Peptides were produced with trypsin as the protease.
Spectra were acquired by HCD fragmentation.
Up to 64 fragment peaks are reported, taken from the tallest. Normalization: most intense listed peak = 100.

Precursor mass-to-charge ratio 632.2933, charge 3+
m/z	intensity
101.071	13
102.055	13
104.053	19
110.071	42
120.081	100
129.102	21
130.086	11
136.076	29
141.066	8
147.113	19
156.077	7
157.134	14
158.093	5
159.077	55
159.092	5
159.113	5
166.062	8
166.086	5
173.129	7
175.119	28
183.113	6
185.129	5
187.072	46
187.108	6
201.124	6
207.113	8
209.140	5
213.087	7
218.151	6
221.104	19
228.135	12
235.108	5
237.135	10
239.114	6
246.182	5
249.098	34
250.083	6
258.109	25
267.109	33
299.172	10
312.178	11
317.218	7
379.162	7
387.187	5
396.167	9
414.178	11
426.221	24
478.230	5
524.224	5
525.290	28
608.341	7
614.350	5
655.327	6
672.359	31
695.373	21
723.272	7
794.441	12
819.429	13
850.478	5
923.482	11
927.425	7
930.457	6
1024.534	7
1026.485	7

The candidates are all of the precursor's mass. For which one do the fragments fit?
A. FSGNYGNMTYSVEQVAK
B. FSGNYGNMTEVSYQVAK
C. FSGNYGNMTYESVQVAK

The answer is FSGNYGNMTEVSYQVAK, option B.

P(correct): 0.99
Explained peaks:
147.113  y1
218.151  y2
317.218  y3
159.113  y3(2+)
608.341  y5
695.373  y6
794.441  y7
923.482  y8
1024.534  y9
235.108  b2
129.102  y1-18
130.086  y1-17
201.124  y2-17
723.272  b7-17
207.113  a2
299.172  internal-QVA
379.162  internal-SYQ
478.230  internal-VSYQ
101.071  imm Q
102.055  imm E
104.053  imm M
120.081  imm F
136.076  imm Y